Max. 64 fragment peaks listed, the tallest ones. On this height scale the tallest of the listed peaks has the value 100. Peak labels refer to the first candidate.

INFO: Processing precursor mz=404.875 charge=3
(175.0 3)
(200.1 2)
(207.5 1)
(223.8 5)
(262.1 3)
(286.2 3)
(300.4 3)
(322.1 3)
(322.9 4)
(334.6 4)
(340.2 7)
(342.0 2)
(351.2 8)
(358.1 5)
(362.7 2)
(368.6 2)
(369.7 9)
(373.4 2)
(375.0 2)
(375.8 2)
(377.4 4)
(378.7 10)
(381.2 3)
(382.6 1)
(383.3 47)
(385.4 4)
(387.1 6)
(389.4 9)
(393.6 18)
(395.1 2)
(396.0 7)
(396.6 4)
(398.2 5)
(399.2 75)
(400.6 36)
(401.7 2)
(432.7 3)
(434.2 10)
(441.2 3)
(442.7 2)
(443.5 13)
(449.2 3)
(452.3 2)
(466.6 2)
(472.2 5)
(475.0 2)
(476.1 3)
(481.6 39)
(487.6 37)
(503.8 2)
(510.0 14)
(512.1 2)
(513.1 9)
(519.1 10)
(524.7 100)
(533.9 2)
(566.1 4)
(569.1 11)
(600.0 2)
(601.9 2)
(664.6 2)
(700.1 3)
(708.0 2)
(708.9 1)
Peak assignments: 175.0 = y1 +R, 262.1 = y2 +S, 399.2 = y3 +H, 513.1 = y4 +N, 358.1 = b2 +(tmt)-AG, 569.1 = b4 +PN, 700.1 = b5 +M, 476.1 = b7++ +NH
Ranked matches:
* (tmt)-AGPNMNHSR, high
Matched intensity: 19% | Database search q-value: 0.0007 | Order not shown by the fragments: A1-G2, P3-N4

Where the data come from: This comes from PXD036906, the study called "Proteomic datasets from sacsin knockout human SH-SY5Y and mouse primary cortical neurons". Species sampled: Mus musculus. Proteins were proteolysed with trypsin. Fragmentation: CID. Fragment masses are of low resolution, good to about 0.5 m/z.